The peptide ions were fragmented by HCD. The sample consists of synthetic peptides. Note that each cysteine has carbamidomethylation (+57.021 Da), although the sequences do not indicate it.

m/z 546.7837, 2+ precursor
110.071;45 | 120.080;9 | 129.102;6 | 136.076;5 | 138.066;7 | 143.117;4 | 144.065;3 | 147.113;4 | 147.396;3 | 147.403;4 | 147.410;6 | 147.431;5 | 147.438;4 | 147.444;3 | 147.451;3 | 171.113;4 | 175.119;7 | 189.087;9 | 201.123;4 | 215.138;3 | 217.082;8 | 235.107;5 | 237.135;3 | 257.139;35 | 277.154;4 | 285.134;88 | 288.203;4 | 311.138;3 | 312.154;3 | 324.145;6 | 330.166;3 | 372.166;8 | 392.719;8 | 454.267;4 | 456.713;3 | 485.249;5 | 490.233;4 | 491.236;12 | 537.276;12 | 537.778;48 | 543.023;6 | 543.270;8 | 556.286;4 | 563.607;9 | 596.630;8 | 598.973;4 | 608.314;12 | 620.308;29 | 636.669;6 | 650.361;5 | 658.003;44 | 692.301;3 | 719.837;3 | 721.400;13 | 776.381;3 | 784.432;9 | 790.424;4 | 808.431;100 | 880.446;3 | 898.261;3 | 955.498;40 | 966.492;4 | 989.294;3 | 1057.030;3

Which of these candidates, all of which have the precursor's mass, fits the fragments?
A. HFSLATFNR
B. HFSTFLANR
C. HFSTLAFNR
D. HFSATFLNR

Answer: A
Matching the b and y ions to the spectrum gives 10 for A, 6 for B, 6 for C and 7 for D.

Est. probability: 99%
Peak labels: H immonium 110.07, F immonium 120.08, y1 175.12, int SL 201.12, int FS 235.11, a2 257.14, b2 285.13, b3 372.17, b4 485.25, y4 537.28, prec-18^2 537.78, b5 556.29, y5 608.31, y6 721.40, y7-18 790.42, y7 808.43, y8 955.50